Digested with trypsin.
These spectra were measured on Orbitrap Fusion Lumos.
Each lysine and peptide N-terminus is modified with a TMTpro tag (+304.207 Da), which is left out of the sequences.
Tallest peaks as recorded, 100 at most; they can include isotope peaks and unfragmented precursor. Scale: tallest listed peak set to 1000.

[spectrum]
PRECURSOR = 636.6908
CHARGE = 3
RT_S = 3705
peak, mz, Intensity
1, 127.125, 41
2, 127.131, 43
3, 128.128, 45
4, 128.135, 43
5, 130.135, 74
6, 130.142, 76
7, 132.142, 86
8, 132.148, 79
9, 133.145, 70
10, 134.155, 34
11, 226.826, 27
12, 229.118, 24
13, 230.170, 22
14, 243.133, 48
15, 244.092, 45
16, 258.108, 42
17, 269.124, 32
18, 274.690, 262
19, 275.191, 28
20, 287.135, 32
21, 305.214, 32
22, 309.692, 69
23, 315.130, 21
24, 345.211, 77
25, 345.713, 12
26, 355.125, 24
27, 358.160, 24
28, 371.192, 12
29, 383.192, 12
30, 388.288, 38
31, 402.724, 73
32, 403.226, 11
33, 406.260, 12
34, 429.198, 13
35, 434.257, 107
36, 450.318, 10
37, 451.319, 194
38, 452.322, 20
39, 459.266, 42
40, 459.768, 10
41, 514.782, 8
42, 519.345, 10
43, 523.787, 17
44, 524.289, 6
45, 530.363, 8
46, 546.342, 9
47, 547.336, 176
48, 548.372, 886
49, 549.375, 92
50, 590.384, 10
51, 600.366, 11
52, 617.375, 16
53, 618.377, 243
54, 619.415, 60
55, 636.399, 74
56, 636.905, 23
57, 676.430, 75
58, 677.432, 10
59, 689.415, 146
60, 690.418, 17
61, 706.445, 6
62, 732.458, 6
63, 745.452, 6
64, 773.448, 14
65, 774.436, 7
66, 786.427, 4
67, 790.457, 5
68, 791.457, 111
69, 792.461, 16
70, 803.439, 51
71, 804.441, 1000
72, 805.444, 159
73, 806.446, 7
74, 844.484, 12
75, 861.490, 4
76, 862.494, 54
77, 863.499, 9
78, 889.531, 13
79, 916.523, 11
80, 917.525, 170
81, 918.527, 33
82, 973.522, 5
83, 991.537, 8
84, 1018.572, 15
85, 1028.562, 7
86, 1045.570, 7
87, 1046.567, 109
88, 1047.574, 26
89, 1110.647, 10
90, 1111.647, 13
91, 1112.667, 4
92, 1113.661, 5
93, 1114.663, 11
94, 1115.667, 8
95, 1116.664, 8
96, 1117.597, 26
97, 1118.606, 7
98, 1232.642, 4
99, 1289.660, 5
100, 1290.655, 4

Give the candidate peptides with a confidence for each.
EIAADLEAN(deam)GAPK
P(correct): 99%
Lower-ranked matches: none found

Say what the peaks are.
y1: 451.319
y2: 548.372
y2²⁺: 274.690
y3: 619.415
y4: 676.430
y5: 791.457
y6: 862.494
y7: 991.537
b1: 434.257
b2: 547.336
b3: 618.377
b4: 689.415
b5: 804.441
b6: 917.525
b7: 1046.567
b8: 1117.597
b9: 1232.642
b10: 1289.660
y2-H2O: 530.363
y5-NH3: 774.436
y7-H2O: 973.522
b3-H2O: 600.366
b5-H2O: 786.427
b7-H2O: 1028.562
a1: 406.260
a2: 519.345
a3: 590.384
a6: 889.531
a7: 1018.572
internal-DL: 229.118
internal-LE: 243.133
internal-AN(deam)G: 244.092
internal-AAD: 258.108
internal-AN(deam)GA: 315.130
internal-DLE: 358.160
internal-IAAD: 371.192
internal-ADLE: 429.198
whole tag: 305.214
reporter ion: 127.125
reporter ion: 127.131
reporter ion: 128.128
reporter ion: 128.135
reporter ion: 130.135
reporter ion: 130.142
reporter ion: 132.142
reporter ion: 132.148
reporter ion: 133.145
reporter ion: 134.155
y2²⁺ isotope: 275.191
y1 isotope: 452.322
y2 isotope: 549.375
y4 isotope: 677.432
b4 isotope: 690.418
y5 isotope: 792.461
b5 isotope: 805.444
b5 2nd isotope: 806.446
y6 isotope: 863.499
b6 isotope: 918.527
b7 isotope: 1047.574
b8 isotope: 1118.606
b10 isotope: 1290.655

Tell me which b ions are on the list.
b1, b2, b3, b4, b5, b6, b7, b8, b9 and b10.

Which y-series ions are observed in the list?
y1, y2, y3, y4, y5, y6 and y7.